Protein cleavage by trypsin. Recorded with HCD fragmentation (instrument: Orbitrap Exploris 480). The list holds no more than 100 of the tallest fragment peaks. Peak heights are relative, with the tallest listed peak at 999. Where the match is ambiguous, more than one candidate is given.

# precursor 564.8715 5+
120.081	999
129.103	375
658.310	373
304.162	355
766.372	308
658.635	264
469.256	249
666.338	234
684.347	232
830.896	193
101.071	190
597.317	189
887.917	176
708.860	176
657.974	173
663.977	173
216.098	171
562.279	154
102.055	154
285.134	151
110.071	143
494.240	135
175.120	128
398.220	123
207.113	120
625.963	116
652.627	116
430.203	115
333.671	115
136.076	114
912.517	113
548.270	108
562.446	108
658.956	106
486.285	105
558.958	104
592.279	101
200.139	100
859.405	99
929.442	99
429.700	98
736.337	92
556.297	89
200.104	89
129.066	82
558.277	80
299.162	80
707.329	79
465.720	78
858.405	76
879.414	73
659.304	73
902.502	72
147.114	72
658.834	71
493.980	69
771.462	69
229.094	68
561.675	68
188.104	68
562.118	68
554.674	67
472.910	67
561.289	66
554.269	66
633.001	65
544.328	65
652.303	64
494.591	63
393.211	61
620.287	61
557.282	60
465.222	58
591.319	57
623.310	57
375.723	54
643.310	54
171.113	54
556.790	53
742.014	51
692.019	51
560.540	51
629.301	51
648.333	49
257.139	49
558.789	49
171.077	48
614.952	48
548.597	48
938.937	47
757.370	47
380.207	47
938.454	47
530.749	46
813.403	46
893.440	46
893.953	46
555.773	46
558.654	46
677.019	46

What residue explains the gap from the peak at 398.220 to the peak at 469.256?
The gap is 71.036, which matches alanine (A), residue mass 71.037.

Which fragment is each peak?
175.12 = y1, 304.16 = y2, 708.86 = y12++, 472.91 = y12+++, 766.37 = y13++, 830.90 = y14++, 554.27 = y14+++, 887.92 = y15++, 592.28 = y15+++, 625.96 = y16+++, 663.98 = y17+++, 742.01 = y19+++, 285.13 = b2, 398.22 = b3, 469.26 = b4, 597.32 = b5, 299.16 = b5++, 684.35 = b6, 757.37 = y13-H2O++, 929.44 = y16-H2O++, 380.21 = b3-H2O, 666.34 = b6-H2O, 333.67 = b6-H2O++, 813.40 = b7-H2O, 257.14 = a2, 188.10 = int. QS-CO, 200.10 = int. AQ, 216.10 = int. QS, 101.07 = imm. Q, 102.06 = imm. E, 110.07 = imm. H, 120.08 = imm. F

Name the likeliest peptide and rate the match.
1. HFLAQSFNTNEDTAEKLRSPDDER: 99%

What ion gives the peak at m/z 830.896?
m/z 830.896: y14++, the last 14 residues (EDTAEKLRSPDDER), charge 2+.

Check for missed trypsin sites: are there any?
2, namely after K16 and R18.

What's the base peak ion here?
m/z 120.081 corresponds to imm. F, i.e. the immonium ion of phenylalanine.